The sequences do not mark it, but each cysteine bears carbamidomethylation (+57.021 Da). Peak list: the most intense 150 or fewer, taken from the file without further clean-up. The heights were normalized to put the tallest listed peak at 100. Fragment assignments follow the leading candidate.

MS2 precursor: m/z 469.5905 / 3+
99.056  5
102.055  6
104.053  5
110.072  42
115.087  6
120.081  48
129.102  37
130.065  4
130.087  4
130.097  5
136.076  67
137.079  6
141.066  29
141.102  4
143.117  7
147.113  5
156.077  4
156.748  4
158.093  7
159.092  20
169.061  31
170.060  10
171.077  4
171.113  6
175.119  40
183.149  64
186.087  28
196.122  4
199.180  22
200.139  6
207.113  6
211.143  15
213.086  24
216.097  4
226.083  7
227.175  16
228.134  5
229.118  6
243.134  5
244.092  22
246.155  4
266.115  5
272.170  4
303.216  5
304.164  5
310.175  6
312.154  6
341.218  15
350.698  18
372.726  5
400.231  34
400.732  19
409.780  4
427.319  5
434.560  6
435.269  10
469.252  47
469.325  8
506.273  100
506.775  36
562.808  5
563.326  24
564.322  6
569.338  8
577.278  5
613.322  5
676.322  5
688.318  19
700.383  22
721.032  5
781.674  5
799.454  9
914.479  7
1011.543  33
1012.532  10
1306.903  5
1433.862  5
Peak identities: 506.273 y8++, 183.149 internal PL-CO, 120.081 imm(F), 110.072 imm(H), 175.119 y1, 506.775 y8++ M+1, 400.231 y6++, 1011.543 y8, 169.061 b2-NH3, 186.087 b2, 213.086 internal PD, 563.326 y4, 700.383 y5, 400.732 y6++ M+1, 350.698 y5++, 211.143 internal PL, 435.269 y3, 799.454 y6, 158.093 a2, 914.479 y7, 312.154 internal PDV, 266.115 b3-NH3, 562.808 y9++
Top hit: ANPLPDVHQFLR (high)
Matched intensity: 54%; Bonds covered: 9 of 11; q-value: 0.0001; Protein: AMP deaminase (TGGT1_234280, S7UWB4); Residues whose order the peaks leave open: A1-N2, F10-L11

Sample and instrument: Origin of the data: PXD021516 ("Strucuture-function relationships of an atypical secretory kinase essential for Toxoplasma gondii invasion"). The specimen is from Toxoplasma gondii GT1. The sample was digested using trypsin. The mass spectrometer used for acquisition was Q Exactive Plus.